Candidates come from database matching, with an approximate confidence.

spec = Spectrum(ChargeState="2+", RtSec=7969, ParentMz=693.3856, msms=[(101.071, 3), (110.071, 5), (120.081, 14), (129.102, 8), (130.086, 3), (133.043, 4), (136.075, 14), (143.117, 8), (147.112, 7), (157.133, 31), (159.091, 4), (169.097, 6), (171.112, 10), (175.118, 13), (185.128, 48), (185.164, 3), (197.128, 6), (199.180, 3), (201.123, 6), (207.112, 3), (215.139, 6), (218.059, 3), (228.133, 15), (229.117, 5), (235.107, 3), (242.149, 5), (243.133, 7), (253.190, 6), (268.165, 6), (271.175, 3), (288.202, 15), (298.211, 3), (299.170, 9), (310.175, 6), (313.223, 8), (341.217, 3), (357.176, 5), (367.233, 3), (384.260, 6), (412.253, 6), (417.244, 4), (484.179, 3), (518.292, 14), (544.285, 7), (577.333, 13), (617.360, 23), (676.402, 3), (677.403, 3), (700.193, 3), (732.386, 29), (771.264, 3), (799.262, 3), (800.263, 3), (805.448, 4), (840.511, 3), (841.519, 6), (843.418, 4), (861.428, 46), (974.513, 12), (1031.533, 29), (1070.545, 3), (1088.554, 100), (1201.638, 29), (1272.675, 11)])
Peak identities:
175.118	y1
288.202	y2
417.244	y3
518.292	y4
617.360	y5
732.386	y6
861.428	y7
974.513	y8
1031.533	y9
1088.554	y10
1201.638	y11
1272.675	y12
185.128	b2
298.211	b3
412.253	b5
271.175	y2-NH3
843.418	y7-H2O
1070.545	y10-H2O
157.133	a2
384.260	a5
143.117	internal LG-CO
171.112	internal LG
201.123	internal VT
215.139	internal LE-CO
228.133	internal LGG
242.149	internal ALG
243.133	internal LE
299.170	internal ALGG
341.217	internal LGGL
357.176	internal GGLE
Ranked matches:
* IALGGLEDVTELR (99%)
PTMs: none; Elemental formula: C60H104N16O21; Mass error: +0.3 ppm; Order not shown by the fragments: none

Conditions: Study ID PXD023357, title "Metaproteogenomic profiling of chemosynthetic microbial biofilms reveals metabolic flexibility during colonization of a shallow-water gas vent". The sample: organism: microbial mat metagenome (Epsilon- and Gammaproteobacteria); material: filamentous microbial biofilm; setting: shallow-water marine gas vent, about 3 m depth; extract: total protein, Laemmli buffer and urea, in-gel trypsin digest; method: label-free nanoLC-MS/MS, C18, Q Exactive HF, data-dependent acquisition. The proteins underwent trypsin digestion.